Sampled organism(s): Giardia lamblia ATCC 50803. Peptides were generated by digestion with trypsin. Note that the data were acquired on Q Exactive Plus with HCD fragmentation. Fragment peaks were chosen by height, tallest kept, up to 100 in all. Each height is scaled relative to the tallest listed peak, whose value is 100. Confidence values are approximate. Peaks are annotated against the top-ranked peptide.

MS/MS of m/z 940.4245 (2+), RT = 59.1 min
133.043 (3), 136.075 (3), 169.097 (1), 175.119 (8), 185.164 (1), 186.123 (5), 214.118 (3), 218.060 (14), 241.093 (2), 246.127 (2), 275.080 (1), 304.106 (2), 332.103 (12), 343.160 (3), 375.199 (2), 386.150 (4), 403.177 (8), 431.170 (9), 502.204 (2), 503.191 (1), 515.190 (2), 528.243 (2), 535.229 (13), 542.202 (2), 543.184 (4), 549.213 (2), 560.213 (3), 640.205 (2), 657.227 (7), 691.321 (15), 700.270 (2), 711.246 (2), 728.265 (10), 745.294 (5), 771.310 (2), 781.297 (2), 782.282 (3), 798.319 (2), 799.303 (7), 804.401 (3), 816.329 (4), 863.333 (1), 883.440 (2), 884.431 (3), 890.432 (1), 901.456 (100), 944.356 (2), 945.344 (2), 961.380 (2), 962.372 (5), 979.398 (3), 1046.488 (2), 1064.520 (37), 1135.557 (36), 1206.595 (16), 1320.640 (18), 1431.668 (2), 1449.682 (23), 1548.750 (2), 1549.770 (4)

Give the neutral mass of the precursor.
1878.834 Da = 2 × (m/z − 1.00728).

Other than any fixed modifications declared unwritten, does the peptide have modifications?
Yes. Modification entry: carbamidomethylation on C2 and carbamidomethylation on C14.

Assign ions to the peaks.
immonium C(cam) 133.043
immonium Y 136.075
y1 175.119
internal NV-CO 186.123
internal NV 214.118
b2 218.060
internal C[+57.0215]N 275.080
a3 304.106
b3 332.103
internal NVE 343.160
y3 375.199
a4 403.177
b4 431.170
internal C[+57.0215]NVE 503.191
y4 535.229
b5-H2O 542.202
b5-NH3 543.184
b5 560.213
b6-NH3 657.227
y6 691.321
b7-NH3 728.265
b7 745.294
b8-H2O 798.319
b8-NH3 799.303
y7 804.401
b8 816.329
y8-H2O 883.440
y8-NH3 884.431
y8 901.456
b9-H2O 961.380
b9-NH3 962.372
b9 979.398
y9 1064.520
y10 1135.557
y11 1206.595
y12 1320.640
y13-H2O 1431.668
y13 1449.682
y14 1548.750

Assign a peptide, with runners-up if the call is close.
GC[+57.0215]NVENAAYPIGVC[+57.0215]AER (very strong)

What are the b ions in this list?
b2, b3, b4, b5, b7, b8 and b9.

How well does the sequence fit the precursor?
Calc. m/z 940.4249, error -0.4 ppm.

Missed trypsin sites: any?
No site was missed.